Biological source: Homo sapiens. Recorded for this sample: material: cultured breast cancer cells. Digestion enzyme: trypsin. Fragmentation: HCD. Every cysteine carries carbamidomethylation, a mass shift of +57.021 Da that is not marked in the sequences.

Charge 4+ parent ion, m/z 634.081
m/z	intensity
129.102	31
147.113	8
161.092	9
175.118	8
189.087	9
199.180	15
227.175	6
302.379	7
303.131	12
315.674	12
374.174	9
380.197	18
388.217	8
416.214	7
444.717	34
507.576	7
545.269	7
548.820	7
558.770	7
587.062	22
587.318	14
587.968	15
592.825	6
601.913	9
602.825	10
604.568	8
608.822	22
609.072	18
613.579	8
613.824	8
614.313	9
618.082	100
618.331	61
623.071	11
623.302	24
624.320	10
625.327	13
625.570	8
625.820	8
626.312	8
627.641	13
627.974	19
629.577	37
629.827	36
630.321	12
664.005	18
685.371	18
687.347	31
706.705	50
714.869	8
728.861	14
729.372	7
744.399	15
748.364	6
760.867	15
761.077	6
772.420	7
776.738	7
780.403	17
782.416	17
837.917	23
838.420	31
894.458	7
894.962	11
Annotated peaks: a2 161.092, y1 175.118, b2 189.087, b3 303.131, y5++ 315.674, y6++ 380.197, a4 388.217, b4 416.214, y7++ 444.717, y12+++ 507.576, y13+++ 545.269, y9++ 558.770, y19++++ 587.062, y19++++ 13C 587.318, y14+++ 587.968, y20++++ 608.822, y20++++ 13C 609.072, parent-CH4SO++++ 618.082, parent-CH4SO++++ 13C 618.331, y10++ 623.302, y15+++ 626.312, parent-H2O++++ 629.577, parent-NH3++++ 629.827, y16+++ 664.005, y11++ 687.347, y17+++ 706.705, y12-CH4SO++ 728.861, y18+++ 744.399, y12++ 760.867, b7 772.420, y19+++ 782.416
Sequence: TSNIKLDKIM(ox)KELDEEGNQRR
Match confidence: confident
Competing matches: -
Modified residues: oxidation on M10
Matched intensity: 64%
Taxon: Homo sapiens
Neutral mass: 2532.295 Da
Stretches of unproven order: L13-D14, G17-R20